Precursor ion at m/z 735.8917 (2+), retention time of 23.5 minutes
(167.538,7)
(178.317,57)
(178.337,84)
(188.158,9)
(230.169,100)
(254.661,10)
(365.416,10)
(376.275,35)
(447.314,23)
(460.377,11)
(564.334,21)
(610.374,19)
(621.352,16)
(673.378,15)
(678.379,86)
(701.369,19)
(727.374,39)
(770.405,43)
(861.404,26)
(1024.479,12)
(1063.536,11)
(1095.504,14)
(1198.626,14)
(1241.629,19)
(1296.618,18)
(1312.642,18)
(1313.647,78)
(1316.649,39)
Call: DNNK[TMT6plex]C[Carbamidomethyl]YAK[TMT6plex]
Confidence: 99%
Modified residues: a TMT 6/10/11-plex tag on K4, carbamidomethylation on C5 and a TMT 6/10/11-plex tag on K8; Formula: C57[13C]8H105N15[15N]2O19S; Monoisotopic mass: 1469.7702 Da; Precursor mass error: -0.9 ppm; Cleavages seen: 7 of 7; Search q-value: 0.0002; Precursor neutral mass: 1469.769 Da
Fragment ions:
230.17,tag ion
678.38,y7++
770.41,y4+
727.37,p-NH3++
376.28,y1+
861.40,b5+
447.31,y2+
564.33,y5++
610.37,y3+
701.37,b4+
621.35,y6++
673.38,a4+
1095.50,b7+
1024.48,b6+

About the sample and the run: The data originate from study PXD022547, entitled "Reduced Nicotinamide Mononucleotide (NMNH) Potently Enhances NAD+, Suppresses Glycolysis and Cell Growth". Origin (species): Homo sapiens. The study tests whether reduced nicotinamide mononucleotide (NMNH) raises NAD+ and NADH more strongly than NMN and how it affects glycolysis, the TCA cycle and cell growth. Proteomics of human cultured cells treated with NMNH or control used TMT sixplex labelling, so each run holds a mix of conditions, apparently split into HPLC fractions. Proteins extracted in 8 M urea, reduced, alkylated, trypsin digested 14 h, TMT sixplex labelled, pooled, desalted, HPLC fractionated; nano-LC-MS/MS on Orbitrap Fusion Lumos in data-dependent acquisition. Sample conditions: material: cultured cells. Digest: trypsin. The instrument was Orbitrap Fusion Lumos, and the fragmentation method was HCD.